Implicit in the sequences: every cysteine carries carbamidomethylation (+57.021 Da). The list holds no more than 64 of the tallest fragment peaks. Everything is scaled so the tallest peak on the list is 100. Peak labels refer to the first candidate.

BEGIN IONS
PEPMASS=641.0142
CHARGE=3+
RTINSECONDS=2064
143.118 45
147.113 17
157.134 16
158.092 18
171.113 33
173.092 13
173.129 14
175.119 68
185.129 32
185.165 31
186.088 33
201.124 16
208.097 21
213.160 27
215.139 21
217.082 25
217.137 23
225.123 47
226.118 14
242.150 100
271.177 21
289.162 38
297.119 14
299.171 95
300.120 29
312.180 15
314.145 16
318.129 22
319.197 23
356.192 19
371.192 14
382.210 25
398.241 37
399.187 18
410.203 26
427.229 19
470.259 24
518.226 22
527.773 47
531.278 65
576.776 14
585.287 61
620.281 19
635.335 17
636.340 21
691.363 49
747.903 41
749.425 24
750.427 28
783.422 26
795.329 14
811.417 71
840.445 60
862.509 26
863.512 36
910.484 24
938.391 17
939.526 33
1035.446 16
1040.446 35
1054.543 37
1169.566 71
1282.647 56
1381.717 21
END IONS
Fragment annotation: b2+ 242.150 | int. NAL 299.171 | y10+ 1169.566 | y7+ 811.417 | y1+ 175.119 | y10++ 585.287 | y15++ 840.445 | y11+ 1282.647 | y12++ 691.363 | b2-NH3+ 225.123 | y9++ 527.773 | y13++ 747.903 | int. NALV 398.241 | y9+ 1054.543 | int. NA 186.088 | int. AL 185.129 | int. LV-CO 185.165 | int. LV 213.160 | b4-NH3+ 410.203 | y14++ 783.422 | y8++ 470.259 | y12+ 1381.717 | b3+ 356.192 | b4+ 427.229 | y1-NH3+ 158.092 | precursor-NH3+++ 635.335 | int. AL-CO 157.134 | int. QNA 314.145 | y2+ 312.180 | y10-NH3++ 576.776
Peptide: LQNALVIDDKGNTNLHR (confidence 0.99)
Formula: C81H137N27O27 | Calculated mass: 1920.0177 Da | Mass error: +1.6 ppm | Intensity explained: 59% | Bonds covered: 11 of 16 | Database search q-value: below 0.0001 | Taxon: Myxococcus xanthus | Precursor neutral mass: 1920.021 Da

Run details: Taxonomy: Myxococcus xanthus DK 1622. The sample: strain: DK1622 derivative. For digestion, trypsin was used. Instrument = Q Exactive.